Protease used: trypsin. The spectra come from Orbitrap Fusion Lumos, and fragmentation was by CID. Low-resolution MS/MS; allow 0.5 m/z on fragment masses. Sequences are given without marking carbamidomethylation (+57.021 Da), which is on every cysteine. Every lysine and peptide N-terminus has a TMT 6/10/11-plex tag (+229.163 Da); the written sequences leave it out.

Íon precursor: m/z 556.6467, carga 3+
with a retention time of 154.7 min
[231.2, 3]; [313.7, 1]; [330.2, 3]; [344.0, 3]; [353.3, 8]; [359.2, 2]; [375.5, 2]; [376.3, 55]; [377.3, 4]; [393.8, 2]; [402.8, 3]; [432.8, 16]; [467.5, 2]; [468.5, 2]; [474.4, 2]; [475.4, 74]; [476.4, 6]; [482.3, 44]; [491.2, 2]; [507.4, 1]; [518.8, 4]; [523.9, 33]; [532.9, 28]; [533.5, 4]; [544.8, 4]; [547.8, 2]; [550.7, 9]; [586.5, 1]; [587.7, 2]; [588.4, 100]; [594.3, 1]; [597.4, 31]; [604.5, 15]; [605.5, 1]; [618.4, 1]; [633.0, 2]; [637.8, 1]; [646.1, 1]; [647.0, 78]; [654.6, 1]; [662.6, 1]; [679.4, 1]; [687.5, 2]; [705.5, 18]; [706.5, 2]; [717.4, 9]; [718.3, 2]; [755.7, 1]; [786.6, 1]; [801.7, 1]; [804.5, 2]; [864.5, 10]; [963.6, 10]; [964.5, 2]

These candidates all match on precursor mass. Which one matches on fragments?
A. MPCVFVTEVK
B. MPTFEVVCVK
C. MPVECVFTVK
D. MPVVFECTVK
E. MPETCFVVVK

Selected: A, MPCVFVTEVK. Count of matched b and y ions: 12 for A, 5 for B, 4 for C, 5 for D and 6 for E.

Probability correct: 0.99
Assignments:
- y1, 376.3
- y2, 475.4
- y3, 604.5
- y4, 705.5
- y4^2, 353.3
- y5, 804.5
- y5^2, 402.8
- b4, 717.4
- b5, 864.5
- b5^2, 432.8
- b6, 963.6
- b6^2, 482.3
- b7^2, 532.9
- b8^2, 597.4
- b9^2, 647.0
- y6-18^2, 467.5
- b7-18^2, 523.9
- b8-18^2, 588.4
- prec-18^3, 550.7
- y1 iso1, 377.3
- y3 iso1, 605.5
- y4 iso1, 706.5
- b4 iso1, 718.3
- b6 iso1, 964.5